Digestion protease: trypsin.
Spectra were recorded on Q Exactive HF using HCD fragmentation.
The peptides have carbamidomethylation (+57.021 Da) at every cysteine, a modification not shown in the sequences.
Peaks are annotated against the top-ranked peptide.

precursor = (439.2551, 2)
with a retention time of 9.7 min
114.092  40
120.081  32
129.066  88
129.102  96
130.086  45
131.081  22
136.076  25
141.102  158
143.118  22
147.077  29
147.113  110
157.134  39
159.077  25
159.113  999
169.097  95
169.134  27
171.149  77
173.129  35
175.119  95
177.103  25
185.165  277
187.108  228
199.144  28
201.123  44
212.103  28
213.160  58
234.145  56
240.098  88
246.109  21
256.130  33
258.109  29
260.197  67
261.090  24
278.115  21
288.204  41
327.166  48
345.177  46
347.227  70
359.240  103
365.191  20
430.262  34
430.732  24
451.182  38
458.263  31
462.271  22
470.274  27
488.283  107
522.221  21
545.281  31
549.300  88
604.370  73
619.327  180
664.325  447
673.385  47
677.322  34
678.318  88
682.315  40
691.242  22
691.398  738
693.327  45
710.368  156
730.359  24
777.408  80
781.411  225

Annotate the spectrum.
m/z 147.113: y1
m/z 234.145: y2
m/z 347.227: y3
m/z 604.370: y6
m/z 691.398: y7
m/z 187.108: b2
m/z 129.102: y1-H2O
m/z 130.086: y1-NH3
m/z 673.385: y7-H2O
m/z 169.097: b2-H2O
m/z 256.130: b3-H2O
m/z 159.113: a2
m/z 131.081: int(GT-CO)
m/z 159.077: int(GT)
m/z 173.129: int(TV-CO)
m/z 185.165: int(VL-CO)
m/z 201.123: int(TV)
m/z 213.160: int(VL)
m/z 246.109: int(SGT)
m/z 345.177: int(VSGT)

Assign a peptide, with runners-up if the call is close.
SVSGTVLSK
Chance of being right: 0.99

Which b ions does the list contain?
b2.

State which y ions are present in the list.
y1, y2, y3, y6 and y7.